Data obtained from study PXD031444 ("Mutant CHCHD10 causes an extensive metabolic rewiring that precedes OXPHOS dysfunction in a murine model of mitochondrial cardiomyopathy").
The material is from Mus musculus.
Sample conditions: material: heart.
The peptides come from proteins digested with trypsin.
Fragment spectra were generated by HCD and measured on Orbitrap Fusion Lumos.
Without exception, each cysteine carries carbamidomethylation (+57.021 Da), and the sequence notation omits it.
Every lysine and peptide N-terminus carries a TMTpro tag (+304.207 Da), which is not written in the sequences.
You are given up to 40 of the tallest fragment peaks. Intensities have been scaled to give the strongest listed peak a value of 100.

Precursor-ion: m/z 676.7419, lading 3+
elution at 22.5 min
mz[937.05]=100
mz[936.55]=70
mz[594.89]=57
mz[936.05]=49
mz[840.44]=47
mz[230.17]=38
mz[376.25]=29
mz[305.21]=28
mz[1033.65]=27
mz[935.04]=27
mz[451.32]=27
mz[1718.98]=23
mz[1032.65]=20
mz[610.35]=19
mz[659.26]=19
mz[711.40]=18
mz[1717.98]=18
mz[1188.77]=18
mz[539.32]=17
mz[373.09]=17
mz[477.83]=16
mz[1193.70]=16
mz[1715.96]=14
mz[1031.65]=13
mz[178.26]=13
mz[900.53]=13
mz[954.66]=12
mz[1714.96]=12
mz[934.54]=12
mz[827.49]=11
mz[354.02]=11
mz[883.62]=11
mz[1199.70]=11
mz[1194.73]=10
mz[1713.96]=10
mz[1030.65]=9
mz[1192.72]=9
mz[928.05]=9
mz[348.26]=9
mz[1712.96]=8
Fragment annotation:
tag ion: 305.21
a(1)+: 348.26
b(1)+: 376.25
y(1)+: 451.32
y(3)++: 477.83
b(2)+: 539.32
y(5)++: 594.89
b(3)+: 610.35
b(4)+: 711.40
b(5)+: 840.44
y(2)+: 883.62
y(3)+: 954.66
y(5)+: 1188.77
Proposed sequence: AYATEPHAKK
Probability correct: 99%
Lower-ranked matches: none
Modified residues: only the fixed ones | Calculated mass: 2027.1985 Da | Bond coverage: 8 of 9 | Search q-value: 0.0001 | Observed mass: 2027.204 Da | Order taken from the database: P6-H7